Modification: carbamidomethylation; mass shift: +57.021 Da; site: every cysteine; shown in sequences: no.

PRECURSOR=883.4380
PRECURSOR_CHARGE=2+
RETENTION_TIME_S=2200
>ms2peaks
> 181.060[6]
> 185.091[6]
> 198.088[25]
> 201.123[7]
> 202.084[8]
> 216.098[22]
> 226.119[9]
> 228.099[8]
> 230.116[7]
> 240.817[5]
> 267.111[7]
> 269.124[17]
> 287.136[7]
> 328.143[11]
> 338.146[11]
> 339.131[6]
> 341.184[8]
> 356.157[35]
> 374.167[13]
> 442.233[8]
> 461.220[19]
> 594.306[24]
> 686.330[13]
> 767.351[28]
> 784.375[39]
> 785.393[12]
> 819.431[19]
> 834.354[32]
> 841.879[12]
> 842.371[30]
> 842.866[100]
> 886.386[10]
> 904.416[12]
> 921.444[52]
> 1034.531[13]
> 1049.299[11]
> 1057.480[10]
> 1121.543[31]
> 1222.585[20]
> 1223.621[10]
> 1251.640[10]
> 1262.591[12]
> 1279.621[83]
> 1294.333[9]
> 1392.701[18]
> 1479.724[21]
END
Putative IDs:
- ASQSIGTSIHW(kyn)YQQR (high)
Modified residues: oxidation to kynurenine on W11
Theoretical neutral mass: 1764.8543 Da
Bonds covered: 9 of 14
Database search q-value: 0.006
Neutral mass: 1764.861 Da
Ion assignments:
internal SQ-H2O: 198.088
internal SI: 201.123
internal SQ: 216.098
b3-H2O: 269.124
b3: 287.136
internal HW(kyn): 328.143
b4-H2O: 356.157
b4: 374.167
y4: 594.306
y5-NH3: 767.351
y5: 784.375
y6-NH3: 904.416
y6: 921.444
y7: 1034.531
y8: 1121.543
y9: 1222.585
y10-NH3: 1262.591
y10: 1279.621
y11: 1392.701
y12: 1479.724

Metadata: The peptides come from proteins digested with trypsin. The peptide ions were fragmented by HCD; the mass spectrometer was Q Exactive.